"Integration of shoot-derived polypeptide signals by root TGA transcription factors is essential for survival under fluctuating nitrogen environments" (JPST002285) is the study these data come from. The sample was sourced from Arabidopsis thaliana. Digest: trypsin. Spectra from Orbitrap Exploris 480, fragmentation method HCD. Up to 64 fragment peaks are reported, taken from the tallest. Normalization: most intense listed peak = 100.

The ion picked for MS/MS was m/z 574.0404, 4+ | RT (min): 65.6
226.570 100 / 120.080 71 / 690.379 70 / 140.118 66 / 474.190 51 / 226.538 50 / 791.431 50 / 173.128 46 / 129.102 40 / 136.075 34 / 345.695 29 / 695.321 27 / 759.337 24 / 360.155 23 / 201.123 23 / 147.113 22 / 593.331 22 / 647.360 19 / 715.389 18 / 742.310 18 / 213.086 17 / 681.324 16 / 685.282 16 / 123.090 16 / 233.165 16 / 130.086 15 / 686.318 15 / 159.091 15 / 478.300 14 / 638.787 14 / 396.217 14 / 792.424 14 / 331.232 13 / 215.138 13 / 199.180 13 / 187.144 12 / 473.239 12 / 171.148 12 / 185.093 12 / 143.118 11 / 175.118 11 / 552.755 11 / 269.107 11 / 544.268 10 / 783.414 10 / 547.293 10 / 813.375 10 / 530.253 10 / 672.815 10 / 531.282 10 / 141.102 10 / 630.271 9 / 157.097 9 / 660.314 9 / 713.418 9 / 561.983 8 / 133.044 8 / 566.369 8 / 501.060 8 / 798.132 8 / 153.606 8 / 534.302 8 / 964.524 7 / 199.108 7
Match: SRDDPNGKFSDGLITPDFLAK (confident)
PTMs: none
Calculated monoisotopic mass: 2292.1386 Da
Share of listed intensity explained: 44%
Bond coverage: 12 of 20
Measured neutral mass: 2292.132 Da
Stretches of unproven order: S1-D4, P5-N6, K8-S10, D11-G12, L19-A20
What each peak is: 120.08 -> imm F, 129.10 -> y1-H2O, 130.09 -> y1-NH3, 147.11 -> y1, 201.12 -> y2-NH3, 331.23 -> y3, 345.70 -> y6++, 360.16 -> PDF internal, 396.22 -> y7++, 473.24 -> PDFL internal, 474.19 -> b4, 478.30 -> y4, 552.76 -> b10++, 593.33 -> y5, 630.27 -> b12-NH3++, 638.79 -> b12++, 685.28 -> b6, 686.32 -> b13-H2O++, 690.38 -> y6, 695.32 -> b13++, 742.31 -> b7, 791.43 -> y7